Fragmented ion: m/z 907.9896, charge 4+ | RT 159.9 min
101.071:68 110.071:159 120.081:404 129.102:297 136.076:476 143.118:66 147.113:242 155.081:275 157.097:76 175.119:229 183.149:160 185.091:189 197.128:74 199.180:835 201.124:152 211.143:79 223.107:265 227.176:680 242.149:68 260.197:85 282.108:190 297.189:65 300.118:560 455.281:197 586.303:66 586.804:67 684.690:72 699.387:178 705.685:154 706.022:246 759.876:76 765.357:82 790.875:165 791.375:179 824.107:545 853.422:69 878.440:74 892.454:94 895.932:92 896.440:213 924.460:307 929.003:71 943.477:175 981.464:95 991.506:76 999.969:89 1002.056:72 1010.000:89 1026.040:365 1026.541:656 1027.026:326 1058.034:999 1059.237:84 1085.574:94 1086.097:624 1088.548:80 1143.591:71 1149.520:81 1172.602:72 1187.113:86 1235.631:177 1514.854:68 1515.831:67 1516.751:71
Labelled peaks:
| m/z | ion |
|---|---|
| 175.119 | y1 |
| 853.422 | y7 |
| 981.464 | y8 |
| 790.875 | y13(2+) |
| 895.932 | y15(2+) |
| 924.460 | y16(2+) |
| 1058.034 | y19(2+) |
| 705.685 | y19(3+) |
| 1026.541 | y29(3+) |
| 1172.602 | y33(3+) |
| 227.176 | b2 |
| 455.281 | b4 |
| 991.506 | b10 |
| 1514.854 | b15 |
| 1516.751 | y13-64 |
| 892.454 | y16-64(2+) |
| 1026.040 | y19-64(2+) |
| 699.387 | b14-18(2+) |
| 199.180 | a2 |
| 155.081 | int. PG |
| 157.097 | int. PS-28 |
| 183.149 | int. PL-28 |
| 185.091 | int. PS |
| 197.128 | int. VP |
| 201.124 | int. TV |
| 211.143 | int. PL |
| 282.108 | int. DPS-18 |
| 300.118 | int. DPS |
| 101.071 | immonium Q |
| 110.071 | immonium H |
| 120.081 | immonium F |
| 706.022 | y19(3+)+i |
| 791.375 | y13(2+)+i |
Proposed sequence: LLLDPSGSHAPLLTVPGLGPLPFHFAQSLM[Oxidation]TTER - 90%
PTMs: oxidation on M30; Chemical formula: C166H262N42O47S; Calculated mass: 3627.9123 Da; Error: +4.7 ppm; Matched intensity: 62%; Protein match: Histone deacetylase 7 (HDAC7, Q8WUI4); Residues: 310-343

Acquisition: Sample species: Homo sapiens. Sample conditions: strain: primary erythroid progenitor (CFU-E) cells; material: whole cell lysate; clinical group: healthy donor; treatment: unstimulated, growth factor deprived; method: label-free LC-MS/MS, Q Exactive. Acquired with HCD fragmentation.